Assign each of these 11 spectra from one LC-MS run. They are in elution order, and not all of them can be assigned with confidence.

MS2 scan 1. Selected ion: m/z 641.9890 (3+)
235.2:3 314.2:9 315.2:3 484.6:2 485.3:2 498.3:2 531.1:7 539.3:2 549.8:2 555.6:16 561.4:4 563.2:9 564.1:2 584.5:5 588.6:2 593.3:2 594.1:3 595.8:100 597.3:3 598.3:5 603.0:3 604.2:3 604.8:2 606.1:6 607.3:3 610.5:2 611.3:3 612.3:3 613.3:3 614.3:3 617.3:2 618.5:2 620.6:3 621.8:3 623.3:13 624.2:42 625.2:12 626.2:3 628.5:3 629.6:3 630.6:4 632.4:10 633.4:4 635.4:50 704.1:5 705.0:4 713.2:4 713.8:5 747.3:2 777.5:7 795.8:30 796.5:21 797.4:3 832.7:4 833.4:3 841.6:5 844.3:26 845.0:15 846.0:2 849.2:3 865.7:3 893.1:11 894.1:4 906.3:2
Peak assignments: -
Match: no confident match

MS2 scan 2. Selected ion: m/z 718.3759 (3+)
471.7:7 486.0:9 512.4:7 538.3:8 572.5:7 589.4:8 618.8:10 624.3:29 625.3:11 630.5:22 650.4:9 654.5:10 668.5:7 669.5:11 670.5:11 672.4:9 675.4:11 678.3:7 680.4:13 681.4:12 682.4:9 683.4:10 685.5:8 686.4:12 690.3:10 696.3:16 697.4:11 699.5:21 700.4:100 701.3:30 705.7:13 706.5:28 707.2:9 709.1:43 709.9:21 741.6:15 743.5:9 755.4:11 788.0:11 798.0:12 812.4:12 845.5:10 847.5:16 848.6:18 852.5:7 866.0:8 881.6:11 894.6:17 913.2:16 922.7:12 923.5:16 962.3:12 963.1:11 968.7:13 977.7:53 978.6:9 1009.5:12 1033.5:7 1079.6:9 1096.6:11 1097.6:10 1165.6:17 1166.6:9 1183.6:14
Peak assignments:
* 894.6 = y8
* 1009.5 = y9 +D
* 1096.6 = y10 +S
* 1183.6 = y11 +S
* 486.0 = b9++
* 630.5 = b12++ +SSD
* 709.1 = b14++ +GT
* 866.0 = b17++ +ELA
* 922.7 = b18++ +L
* 589.4 = y5-H2O
* 700.4 = b14-H2O++
* 1097.6 = y10 13C
Match: RAKEETLAASSDGTELALYK
Assignment confidence: 0.85

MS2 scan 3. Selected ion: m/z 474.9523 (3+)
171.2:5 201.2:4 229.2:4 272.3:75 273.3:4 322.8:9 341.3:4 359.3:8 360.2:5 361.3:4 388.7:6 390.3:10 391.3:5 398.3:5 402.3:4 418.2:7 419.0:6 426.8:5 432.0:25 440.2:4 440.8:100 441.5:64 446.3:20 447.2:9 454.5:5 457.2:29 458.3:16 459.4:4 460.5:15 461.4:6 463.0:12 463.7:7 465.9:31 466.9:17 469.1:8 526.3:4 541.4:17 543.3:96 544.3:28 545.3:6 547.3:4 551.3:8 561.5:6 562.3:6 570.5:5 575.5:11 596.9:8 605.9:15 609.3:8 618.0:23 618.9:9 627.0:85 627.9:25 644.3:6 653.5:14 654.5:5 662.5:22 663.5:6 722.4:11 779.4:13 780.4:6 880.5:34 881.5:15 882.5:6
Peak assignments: -
Match: unidentified

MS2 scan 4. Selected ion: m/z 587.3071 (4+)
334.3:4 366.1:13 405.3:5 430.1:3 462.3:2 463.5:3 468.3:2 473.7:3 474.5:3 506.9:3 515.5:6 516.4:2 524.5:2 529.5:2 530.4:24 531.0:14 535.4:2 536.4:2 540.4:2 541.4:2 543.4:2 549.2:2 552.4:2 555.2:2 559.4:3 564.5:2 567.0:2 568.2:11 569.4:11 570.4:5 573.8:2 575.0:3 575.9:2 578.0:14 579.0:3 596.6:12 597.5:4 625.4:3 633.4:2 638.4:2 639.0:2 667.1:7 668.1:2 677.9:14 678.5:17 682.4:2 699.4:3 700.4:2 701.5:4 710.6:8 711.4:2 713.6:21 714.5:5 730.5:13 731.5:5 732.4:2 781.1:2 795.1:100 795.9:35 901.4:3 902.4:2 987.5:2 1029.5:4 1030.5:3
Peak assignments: -
Match: none found

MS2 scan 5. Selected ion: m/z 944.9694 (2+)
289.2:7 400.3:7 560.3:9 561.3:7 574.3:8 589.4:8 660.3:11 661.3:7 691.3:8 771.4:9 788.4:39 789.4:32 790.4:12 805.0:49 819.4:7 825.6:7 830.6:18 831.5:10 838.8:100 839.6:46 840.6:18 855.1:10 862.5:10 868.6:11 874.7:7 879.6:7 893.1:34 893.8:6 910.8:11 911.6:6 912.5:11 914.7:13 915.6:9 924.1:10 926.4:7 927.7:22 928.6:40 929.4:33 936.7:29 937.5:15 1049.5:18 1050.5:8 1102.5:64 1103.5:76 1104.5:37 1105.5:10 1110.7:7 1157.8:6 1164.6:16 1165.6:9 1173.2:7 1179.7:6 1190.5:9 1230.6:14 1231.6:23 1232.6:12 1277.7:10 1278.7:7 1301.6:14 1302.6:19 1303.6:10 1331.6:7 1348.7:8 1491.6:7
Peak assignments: -
Match: unidentified

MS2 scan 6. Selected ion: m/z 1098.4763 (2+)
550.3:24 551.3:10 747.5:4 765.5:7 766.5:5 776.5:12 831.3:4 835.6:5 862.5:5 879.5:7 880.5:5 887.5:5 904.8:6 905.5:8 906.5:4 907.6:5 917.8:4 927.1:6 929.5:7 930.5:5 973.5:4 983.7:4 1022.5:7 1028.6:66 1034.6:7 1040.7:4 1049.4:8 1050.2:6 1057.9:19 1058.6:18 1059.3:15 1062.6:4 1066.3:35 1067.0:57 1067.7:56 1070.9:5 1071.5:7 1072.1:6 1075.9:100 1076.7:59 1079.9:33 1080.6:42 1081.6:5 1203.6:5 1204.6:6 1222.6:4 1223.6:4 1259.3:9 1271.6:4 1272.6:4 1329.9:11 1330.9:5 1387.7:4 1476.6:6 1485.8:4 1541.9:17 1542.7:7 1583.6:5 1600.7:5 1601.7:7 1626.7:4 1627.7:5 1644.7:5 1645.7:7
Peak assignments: -
Match: no reliable match

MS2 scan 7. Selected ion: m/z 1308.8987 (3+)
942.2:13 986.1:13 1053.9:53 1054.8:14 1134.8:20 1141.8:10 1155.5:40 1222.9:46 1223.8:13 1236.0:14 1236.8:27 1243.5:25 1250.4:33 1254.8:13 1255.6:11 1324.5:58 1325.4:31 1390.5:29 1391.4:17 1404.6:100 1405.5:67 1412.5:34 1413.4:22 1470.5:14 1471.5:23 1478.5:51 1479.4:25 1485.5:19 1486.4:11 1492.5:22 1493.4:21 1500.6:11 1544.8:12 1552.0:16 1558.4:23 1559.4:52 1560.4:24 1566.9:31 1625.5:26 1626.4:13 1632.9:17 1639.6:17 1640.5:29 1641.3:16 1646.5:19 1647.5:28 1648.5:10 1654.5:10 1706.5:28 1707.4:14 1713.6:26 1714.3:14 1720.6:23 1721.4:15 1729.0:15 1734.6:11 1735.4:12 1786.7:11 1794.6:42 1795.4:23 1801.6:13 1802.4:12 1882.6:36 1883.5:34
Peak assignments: -
Match: no reliable match

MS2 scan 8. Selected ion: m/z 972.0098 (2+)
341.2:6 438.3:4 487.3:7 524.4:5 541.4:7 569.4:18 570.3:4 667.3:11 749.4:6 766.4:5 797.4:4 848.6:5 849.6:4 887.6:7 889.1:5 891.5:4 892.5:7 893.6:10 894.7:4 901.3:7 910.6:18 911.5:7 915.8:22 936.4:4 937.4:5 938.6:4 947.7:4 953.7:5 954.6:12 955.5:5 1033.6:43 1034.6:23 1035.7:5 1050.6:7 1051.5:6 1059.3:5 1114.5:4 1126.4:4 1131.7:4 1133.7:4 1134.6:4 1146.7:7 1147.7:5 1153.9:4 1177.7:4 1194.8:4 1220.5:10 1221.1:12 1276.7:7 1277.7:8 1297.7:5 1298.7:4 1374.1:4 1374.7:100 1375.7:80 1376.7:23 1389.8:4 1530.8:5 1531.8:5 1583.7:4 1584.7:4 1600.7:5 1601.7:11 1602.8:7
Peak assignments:
* 749.4 = y7
* 848.6 = y8 +V
* 1050.6 = y10 +AM
* 1277.7 = y12 +NL
* 1374.7 = y13 +P
* 1530.8 = y15 +GV
* 569.4 = b6
* 893.6 = b9 +PNL
* 1194.8 = b12 +AMV
* 1033.6 = y10-NH3
* 947.7 = b10-NH3
* 1177.7 = b12-NH3
* 541.4 = a6
* 570.3 = b6 13C
* 849.6 = y8 13C
* 894.7 = b9 13C
* 1034.6 = y10-NH3 13C
* 1375.7 = y13 13C
* 1531.8 = y15 13C
Match: AVLEGVPNLAMVETVDSAK
Assignment confidence: 0.70

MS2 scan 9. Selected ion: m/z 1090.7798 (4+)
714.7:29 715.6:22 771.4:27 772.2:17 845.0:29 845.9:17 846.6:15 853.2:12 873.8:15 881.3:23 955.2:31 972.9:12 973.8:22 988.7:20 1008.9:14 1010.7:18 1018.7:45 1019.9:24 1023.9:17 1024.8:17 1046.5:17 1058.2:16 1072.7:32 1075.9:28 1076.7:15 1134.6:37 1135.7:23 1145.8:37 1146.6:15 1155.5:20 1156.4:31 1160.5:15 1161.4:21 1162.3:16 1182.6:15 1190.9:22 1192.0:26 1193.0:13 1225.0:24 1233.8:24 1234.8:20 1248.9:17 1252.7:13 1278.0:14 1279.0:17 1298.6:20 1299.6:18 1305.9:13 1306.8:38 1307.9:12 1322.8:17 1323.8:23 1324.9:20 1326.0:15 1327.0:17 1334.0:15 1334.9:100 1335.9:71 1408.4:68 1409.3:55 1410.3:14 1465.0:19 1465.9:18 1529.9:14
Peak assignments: -
Match: unassigned

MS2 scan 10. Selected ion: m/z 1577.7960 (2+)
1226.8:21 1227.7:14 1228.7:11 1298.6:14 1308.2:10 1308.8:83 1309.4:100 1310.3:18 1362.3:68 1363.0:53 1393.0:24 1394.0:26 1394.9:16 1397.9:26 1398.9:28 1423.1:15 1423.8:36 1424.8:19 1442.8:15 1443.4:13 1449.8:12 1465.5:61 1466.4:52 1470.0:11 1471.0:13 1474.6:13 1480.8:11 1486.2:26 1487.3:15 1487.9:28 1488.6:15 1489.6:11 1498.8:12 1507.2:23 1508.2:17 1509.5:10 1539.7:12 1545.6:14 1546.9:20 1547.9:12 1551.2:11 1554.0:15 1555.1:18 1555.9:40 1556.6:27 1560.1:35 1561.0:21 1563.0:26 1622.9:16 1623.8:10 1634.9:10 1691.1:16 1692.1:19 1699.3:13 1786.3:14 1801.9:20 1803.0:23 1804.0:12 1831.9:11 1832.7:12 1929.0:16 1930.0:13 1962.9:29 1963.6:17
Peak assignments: -
Match: no peptide assigned

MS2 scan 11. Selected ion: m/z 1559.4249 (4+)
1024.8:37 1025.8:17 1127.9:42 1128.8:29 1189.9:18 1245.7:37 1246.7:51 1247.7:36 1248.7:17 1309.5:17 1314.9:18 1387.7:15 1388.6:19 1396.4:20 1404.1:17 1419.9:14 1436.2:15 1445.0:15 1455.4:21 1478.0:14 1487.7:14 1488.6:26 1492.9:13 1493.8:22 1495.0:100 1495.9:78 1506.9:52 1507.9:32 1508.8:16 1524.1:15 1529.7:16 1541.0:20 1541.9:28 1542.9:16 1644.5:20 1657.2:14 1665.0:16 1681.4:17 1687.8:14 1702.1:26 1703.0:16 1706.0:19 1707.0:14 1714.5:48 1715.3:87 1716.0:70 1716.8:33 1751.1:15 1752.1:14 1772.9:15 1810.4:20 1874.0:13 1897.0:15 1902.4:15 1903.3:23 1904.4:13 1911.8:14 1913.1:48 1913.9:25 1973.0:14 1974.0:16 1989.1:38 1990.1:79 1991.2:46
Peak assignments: -
Match: no peptide assigned

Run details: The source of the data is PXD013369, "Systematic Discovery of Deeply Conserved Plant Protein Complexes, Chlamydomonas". Sampled organism(s): Chlamydomonas reinhardtii. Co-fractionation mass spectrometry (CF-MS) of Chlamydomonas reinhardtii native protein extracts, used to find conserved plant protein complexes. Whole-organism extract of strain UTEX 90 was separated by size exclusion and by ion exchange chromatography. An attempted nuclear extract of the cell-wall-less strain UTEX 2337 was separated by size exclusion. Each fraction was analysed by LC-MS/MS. Proteolytic enzyme: trypsin. How were the ions fragmented? By CID. Low-resolution MS/MS; allow 0.5 m/z on fragment masses.